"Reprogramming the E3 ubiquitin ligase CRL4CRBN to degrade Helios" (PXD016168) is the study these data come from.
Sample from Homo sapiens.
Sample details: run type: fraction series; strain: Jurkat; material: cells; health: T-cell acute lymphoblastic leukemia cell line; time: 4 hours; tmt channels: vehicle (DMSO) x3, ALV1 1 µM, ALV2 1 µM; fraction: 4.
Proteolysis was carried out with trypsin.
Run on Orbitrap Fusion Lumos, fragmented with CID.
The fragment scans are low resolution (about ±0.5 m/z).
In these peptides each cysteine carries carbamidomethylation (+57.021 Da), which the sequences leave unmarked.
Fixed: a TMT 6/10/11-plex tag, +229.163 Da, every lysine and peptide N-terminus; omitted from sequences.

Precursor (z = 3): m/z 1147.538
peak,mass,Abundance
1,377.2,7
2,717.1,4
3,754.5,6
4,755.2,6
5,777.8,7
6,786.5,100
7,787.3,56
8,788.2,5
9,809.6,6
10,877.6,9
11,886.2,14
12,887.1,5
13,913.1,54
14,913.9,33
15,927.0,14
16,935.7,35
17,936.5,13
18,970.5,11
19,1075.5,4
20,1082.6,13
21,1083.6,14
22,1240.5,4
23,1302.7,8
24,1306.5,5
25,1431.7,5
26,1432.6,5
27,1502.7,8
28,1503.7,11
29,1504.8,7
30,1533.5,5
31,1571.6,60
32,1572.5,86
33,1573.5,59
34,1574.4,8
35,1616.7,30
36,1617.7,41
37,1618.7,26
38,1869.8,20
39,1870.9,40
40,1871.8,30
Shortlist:
- FPPLGGGGGIGYEANPGVPPATM(ox)SGSMMGSDMR (confidence 30%)
- FPPLGGGGGIGYEANPGVPPATMSGSM(ox)MGSDMR (confidence 20%)
- FPPLGGGGGIGYEANPGVPPATMSGSMMGSDM(ox)R (confidence 20%)
- FPPLGGGGGIGYEANPGVPPATMSGSMM(ox)GSDMR (confidence 20%)
From protein: Splicing factor, proline- and glutamine-rich (SFPQ, P23246)
Protein's organism: Homo sapiens
Fragment matches (best match):
b1	377.2
y15²⁺	786.5
b17²⁺	886.2
y18²⁺	913.1
b18-H2O²⁺ or b18-NH3²⁺	927.0
b18²⁺	935.7
b10	1082.6
b12	1302.7
y12	1306.5
b13	1431.7
b13 isotope	1432.6
b14	1502.7
y15	1571.6
b15	1616.7
b18	1869.8